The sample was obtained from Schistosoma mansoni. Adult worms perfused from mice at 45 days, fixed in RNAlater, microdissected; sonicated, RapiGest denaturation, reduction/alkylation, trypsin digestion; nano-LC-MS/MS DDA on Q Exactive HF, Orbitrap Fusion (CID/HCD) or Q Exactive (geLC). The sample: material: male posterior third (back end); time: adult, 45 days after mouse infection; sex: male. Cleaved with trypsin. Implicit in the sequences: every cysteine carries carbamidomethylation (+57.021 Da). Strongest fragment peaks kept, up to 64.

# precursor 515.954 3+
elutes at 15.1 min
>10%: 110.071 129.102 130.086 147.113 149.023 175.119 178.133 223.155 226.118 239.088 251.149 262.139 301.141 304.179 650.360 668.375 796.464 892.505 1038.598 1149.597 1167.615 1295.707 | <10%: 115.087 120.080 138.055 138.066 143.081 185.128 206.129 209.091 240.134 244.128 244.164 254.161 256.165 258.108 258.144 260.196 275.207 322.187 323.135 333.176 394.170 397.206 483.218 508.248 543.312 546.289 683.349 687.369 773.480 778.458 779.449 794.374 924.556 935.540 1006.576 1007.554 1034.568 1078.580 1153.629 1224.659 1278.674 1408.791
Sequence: HIAADNKPRPIADK (0.99)
PTMs: none | Chemical formula: C67H112N22O20 | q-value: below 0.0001 | Species: Schistosoma mansoni | Measured neutral mass: 1544.840 Da | Order taken from the database: P8-R9, P10-I11
Matched peaks: imm(H) = 110.071, internal-AA-CO = 115.087, y1-H2O = 129.102, y1-NH3 = 130.086, internal-AA = 143.081, y1 = 147.113, internal-IA = 185.128, a2 = 223.155, y2-H2O = 244.128, b2 = 251.149, internal-PR = 254.161, internal-IAA = 256.165, internal-AAD = 258.108, y2 = 262.139, b3-H2O = 304.179, b3 = 322.187, y3 = 333.176, internal-PIAD = 397.206, b5 = 508.248, y5 = 543.312, internal-PRPIAD = 650.360, y7-H2O = 778.458, y7 = 796.464, y8 = 924.556, y9 = 1038.598, y10 = 1153.629, y11 = 1224.659, y12-NH3 = 1278.674, y12 = 1295.707, y13 = 1408.791